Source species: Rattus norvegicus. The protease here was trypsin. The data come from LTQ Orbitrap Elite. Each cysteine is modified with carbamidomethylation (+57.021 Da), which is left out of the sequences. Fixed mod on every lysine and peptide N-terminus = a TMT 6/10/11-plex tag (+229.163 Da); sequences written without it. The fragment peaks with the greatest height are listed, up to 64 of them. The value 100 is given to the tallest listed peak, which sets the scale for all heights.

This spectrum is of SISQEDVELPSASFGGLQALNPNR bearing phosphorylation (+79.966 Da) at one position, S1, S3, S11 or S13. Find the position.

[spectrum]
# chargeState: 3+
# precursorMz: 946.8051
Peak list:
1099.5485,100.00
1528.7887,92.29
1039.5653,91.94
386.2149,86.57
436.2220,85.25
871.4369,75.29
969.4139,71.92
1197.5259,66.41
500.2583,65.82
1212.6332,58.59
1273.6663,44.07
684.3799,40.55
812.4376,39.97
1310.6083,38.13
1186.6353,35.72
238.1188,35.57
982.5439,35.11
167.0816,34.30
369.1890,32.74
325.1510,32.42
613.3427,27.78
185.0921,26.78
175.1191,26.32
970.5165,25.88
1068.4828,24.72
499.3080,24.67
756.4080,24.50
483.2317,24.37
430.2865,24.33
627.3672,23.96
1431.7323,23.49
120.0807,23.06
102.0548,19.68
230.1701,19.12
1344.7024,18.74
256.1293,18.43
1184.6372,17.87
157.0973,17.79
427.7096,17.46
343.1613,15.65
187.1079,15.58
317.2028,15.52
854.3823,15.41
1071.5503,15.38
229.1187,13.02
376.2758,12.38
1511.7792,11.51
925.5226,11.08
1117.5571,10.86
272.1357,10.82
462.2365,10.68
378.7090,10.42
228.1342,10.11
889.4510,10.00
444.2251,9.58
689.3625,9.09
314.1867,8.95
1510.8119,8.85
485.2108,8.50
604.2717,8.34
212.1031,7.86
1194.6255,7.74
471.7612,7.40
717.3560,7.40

A fit to b1 at 317.2028 and b2 at 430.2865 is obtained with S3 and not with S1. Modification at S3 explains b6 at 969.4139, b8 at 1197.5259 and y15 at 1528.7887; modification at S11 does not. Agreement with b6 at 969.4139, b8 at 1197.5259 and y15 at 1528.7887 is found for S3 but not for S13. The modification resides on S3; written in full, SIS[Phospho]QEDVELPSASFGGLQALNPNR.

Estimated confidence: very high
Explained peaks: {"175.12": "y1", "386.21": "y3", "500.26": "y4", "613.34": "y5", "684.38": "y6", "812.44": "y7", "925.52": "y8", "982.54": "y9", "1039.57": "y10", "1186.64": "y11", "1273.67": "y12", "1344.70": "y13", "1431.73": "y14", "1528.79": "y15", "317.20": "b1", "430.29": "b2", "854.38": "b5", "969.41": "b6", "1068.48": "b7", "1197.53": "b8", "1310.61": "b9", "272.14": "y2-NH3", "369.19": "y3-NH3", "483.23": "y4-NH3", "499.31": "b3-H3PO4", "627.37": "b4-H3PO4", "756.41": "b5-H3PO4", "871.44": "b6-H3PO4", "1099.55": "b8-H3PO4", "1212.63": "b9-H3PO4", "157.10": "int(PS-CO)", "167.08": "int(PS-H2O)", "185.09": "int(PS)", "212.10": "int(NP)", "228.13": "int(LN)", "229.12": "int(VE)", "238.12": "int(PSA-H2O)", "256.13": "int(PSA)", "343.16": "int(PSAS)", "102.05": "Imm-E", "120.08": "Imm-F", "230.17": "intact tag"}